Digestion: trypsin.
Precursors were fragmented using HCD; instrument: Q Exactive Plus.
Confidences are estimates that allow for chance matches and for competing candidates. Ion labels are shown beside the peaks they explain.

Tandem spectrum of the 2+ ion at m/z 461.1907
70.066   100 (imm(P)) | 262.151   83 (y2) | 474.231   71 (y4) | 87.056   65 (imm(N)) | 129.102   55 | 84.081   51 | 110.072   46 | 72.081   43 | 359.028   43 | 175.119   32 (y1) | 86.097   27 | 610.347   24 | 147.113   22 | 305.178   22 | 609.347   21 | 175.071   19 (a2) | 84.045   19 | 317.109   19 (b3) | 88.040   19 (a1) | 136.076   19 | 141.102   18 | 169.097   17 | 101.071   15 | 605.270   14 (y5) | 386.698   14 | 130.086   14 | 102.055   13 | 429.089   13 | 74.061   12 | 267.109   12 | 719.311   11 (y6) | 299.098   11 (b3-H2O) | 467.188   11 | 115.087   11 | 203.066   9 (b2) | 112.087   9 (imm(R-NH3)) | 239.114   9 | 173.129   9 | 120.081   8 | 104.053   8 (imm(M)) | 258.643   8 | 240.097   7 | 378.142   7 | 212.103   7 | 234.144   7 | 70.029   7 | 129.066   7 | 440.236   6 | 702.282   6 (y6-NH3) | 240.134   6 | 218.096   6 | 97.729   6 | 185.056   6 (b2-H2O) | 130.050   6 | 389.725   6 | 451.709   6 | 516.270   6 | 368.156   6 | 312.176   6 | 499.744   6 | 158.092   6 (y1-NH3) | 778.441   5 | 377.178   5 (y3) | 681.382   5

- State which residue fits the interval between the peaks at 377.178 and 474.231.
  Between the peaks lies a gap of 97.053, matching proline (P), for which the residue mass is 97.053.

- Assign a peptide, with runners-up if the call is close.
  DSNMPDSR
Assignment confidence: 99%

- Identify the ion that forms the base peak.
  The ion observed at m/z 70.066 is imm(P). It represents the immonium ion of proline.

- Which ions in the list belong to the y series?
  y1, y2, y3, y4, y5 and y6.

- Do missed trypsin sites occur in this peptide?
  No site was missed.

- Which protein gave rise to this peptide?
  Long-chain-fatty-acid--CoA ligase ACSBG1 (Acsbg1, Q99PU5), residues 15 to 22.